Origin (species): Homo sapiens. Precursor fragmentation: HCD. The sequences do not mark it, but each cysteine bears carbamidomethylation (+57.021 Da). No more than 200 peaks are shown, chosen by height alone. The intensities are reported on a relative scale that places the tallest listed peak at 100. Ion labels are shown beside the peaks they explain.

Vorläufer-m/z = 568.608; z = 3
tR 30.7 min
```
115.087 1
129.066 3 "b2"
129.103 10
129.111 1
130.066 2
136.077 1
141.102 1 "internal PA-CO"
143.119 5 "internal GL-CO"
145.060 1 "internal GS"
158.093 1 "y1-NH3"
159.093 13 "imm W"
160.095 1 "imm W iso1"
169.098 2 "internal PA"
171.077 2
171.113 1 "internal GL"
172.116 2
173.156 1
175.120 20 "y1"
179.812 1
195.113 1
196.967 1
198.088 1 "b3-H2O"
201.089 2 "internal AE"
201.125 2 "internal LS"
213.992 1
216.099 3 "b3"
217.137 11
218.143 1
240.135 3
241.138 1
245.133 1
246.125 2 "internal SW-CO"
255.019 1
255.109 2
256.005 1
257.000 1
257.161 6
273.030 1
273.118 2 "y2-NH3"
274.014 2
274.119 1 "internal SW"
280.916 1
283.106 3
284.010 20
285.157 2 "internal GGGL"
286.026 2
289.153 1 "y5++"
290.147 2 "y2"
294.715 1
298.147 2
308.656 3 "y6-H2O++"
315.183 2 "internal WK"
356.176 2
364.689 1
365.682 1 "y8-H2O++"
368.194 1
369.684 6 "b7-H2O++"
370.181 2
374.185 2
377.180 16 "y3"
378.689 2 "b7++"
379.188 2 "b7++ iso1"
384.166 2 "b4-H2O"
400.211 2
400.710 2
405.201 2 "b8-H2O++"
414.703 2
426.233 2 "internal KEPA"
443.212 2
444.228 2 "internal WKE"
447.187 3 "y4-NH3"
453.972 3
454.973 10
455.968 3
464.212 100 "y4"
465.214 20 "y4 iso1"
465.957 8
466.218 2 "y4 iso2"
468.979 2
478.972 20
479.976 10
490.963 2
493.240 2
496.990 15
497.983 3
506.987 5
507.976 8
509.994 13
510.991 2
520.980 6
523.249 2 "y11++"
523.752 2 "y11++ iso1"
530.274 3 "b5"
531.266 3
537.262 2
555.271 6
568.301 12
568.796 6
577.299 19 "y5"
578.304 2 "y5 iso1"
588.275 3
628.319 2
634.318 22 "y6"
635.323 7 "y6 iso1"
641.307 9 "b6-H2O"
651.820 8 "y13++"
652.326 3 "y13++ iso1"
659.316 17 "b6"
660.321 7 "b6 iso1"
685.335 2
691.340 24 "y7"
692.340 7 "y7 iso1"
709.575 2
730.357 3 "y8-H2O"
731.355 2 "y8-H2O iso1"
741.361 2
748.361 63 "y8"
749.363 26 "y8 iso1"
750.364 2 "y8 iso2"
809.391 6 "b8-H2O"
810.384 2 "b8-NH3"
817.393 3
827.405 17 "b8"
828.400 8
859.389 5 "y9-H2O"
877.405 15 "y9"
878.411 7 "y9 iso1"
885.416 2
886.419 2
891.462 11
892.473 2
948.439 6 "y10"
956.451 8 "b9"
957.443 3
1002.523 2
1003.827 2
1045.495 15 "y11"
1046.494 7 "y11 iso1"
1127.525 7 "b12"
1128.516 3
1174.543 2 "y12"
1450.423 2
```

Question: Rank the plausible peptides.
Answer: AGSWKEPAEGGGLSSDR (very strong)